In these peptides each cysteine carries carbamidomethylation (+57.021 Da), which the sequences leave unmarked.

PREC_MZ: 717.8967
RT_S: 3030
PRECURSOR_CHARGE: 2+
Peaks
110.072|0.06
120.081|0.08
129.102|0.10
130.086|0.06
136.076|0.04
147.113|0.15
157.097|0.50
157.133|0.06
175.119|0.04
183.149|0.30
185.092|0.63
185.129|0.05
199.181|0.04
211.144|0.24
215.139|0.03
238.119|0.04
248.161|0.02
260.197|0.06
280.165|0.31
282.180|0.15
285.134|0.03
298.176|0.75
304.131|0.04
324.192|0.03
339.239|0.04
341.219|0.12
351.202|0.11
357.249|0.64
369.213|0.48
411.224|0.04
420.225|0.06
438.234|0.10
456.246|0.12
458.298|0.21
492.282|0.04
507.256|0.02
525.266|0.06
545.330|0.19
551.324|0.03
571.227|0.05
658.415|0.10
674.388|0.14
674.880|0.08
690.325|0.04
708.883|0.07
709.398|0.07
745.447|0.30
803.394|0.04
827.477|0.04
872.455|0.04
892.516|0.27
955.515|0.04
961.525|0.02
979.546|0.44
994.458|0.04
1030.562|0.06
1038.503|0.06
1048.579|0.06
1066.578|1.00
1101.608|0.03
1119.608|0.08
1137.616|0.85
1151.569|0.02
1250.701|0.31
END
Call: SPLASSFSLSTPLK
Confidence: secure
Other candidates: none
PTMs: none
Formula: C65H107N15O21
Mass error: +1.6 ppm
Explained intensity: 86%
Protein's organism: Homo sapiens
Precursor neutral mass: 1433.779 Da
Annotated peaks: 147.113 y1 | 260.197 y2 | 357.249 y3 | 458.298 y4 | 545.330 y5 | 658.415 y6 | 745.447 y7 | 892.516 y8 | 979.546 y9 | 1066.578 y10 | 1137.616 y11 | 1250.701 y12 | 185.092 b2 | 298.176 b3 | 369.213 b4 | 456.246 b5 | 129.102 y1-H2O | 130.086 y1-NH3 | 339.239 y3-H2O | 1119.608 y11-H2O | 280.165 b3-H2O | 351.202 b4-H2O | 438.234 b5-H2O | 525.266 b6-H2O | 872.455 b9-H2O | 157.097 a2 | 341.219 a4 | 157.133 int. LA-CO | 183.149 int. PL-CO | 185.129 int. LA | 211.144 int. PL | 282.180 int. PLA | 120.081 F immonium

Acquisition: Species sampled: Homo sapiens. Fragmentation | HCD.